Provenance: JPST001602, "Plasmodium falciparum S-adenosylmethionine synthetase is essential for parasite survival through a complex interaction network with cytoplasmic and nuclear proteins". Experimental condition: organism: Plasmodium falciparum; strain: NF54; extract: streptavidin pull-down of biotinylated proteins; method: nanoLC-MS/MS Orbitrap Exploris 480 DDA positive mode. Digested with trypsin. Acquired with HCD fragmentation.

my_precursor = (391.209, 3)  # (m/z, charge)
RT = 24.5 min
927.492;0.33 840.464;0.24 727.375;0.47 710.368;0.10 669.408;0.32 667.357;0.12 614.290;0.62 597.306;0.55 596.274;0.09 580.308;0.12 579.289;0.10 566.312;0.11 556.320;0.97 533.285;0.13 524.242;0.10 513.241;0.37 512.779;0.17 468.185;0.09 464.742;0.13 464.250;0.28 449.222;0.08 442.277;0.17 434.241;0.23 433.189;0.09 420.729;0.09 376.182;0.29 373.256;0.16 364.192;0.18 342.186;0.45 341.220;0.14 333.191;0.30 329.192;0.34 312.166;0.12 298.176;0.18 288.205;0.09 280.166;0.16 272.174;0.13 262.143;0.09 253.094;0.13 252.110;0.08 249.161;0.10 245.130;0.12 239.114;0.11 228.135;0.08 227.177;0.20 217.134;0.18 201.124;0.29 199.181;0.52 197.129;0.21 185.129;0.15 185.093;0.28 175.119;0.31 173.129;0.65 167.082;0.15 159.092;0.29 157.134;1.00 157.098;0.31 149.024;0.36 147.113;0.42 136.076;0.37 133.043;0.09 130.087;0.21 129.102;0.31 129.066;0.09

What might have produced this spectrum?
FPSLITHNDK
Probability correct: 99%

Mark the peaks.
129.102: y1-H2O, 130.087: y1-NH3, 147.113: y1, 217.134: a2, 245.130: b2, 262.143: y2, 280.166: internal PSL-H2O, 298.176: internal PSL, 342.186: y9(3+), 364.192: y6(2+), 376.182: y3, 420.729: y7(2+), 464.250: y8(2+), 468.185: internal THND, 512.779: y9(2+), 513.241: y4, 596.274: y5-H2O, 614.290: y5, 727.375: y6, 840.464: y7, 927.492: y8
Likely interfering peptide: ILNIPGR/2 at m/z 391.75, with 175.119: y1, 227.177: b2, 329.192: y3, 341.220: b3, 442.277: y4, 556.320: y5, 669.408: y6